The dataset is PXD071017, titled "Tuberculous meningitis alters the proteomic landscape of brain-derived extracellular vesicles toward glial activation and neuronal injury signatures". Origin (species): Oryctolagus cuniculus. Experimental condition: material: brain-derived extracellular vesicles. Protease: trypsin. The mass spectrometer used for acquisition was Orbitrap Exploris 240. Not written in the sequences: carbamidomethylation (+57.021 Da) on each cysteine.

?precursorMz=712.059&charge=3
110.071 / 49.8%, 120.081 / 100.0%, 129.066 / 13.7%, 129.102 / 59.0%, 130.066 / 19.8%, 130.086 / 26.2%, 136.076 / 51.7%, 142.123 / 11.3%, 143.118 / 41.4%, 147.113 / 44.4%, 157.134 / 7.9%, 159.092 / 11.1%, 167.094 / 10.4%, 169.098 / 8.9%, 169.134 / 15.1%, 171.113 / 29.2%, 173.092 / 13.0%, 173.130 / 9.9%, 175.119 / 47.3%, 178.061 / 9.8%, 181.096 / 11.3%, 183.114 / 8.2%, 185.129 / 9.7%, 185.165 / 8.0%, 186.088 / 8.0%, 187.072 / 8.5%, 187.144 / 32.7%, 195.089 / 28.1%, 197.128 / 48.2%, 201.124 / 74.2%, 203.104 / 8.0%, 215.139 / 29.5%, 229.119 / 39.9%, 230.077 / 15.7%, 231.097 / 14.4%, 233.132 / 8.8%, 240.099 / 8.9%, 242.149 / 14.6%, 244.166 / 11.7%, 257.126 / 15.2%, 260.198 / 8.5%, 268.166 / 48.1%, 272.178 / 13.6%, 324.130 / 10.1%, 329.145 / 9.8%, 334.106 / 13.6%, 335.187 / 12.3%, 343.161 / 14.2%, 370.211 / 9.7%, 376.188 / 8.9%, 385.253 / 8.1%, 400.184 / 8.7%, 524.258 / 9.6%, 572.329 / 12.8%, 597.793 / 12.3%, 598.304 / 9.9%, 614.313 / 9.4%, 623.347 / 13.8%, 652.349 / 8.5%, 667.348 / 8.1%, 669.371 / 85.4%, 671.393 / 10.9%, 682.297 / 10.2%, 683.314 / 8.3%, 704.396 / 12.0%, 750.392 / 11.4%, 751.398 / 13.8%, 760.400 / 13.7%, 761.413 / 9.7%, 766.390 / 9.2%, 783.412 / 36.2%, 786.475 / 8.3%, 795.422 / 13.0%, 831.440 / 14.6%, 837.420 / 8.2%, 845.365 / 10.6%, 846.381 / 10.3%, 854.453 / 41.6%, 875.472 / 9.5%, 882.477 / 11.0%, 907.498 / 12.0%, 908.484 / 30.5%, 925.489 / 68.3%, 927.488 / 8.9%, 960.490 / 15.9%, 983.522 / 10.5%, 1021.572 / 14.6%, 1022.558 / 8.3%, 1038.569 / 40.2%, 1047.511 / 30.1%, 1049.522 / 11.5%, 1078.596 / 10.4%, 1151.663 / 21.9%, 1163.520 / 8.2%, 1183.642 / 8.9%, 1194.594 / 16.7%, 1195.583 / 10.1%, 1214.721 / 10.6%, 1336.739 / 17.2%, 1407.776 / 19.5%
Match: ITAVNDIAGQLLAANPPGKDR
Chance of being right: 0.99
Modifications: none
Elemental formula: C92H156N28O30
Calculated mass: 2133.1542 Da
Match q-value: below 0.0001
Organism: Oryctolagus cuniculus
Precursor neutral mass: 2133.155 Da
Matched peaks: y1 175.119 | y6 669.371 | y6++ 335.187 | y7 783.412 | y8 854.453 | y9 925.489 | y10 1038.569 | y11 1151.663 | y13 1336.739 | y14 1407.776 | y14++ 704.396 | y17++ 875.472 | b2 215.139 | b6 614.313 | b10 983.522 | y6-NH3 652.349 | y7-NH3 766.390 | y8-NH3 837.420 | b2-H2O 197.128 | b3-H2O 268.166 | b11-H2O 1078.596 | a2 187.144 | int. IAG 242.149 | int. AGQ 257.126 | int. VND 329.145 | int. NDI 343.161 | int. IAGQ 370.211 | int. AVND 400.184
Likely also present: DLFSEAHSEFLK, charge 2, m/z 711.85; its peaks: y1 147.113 | b2 229.119 | y2 260.198 | b3 376.188 | y5 623.347 | y6 760.400 | y7 831.440 | y9 1047.511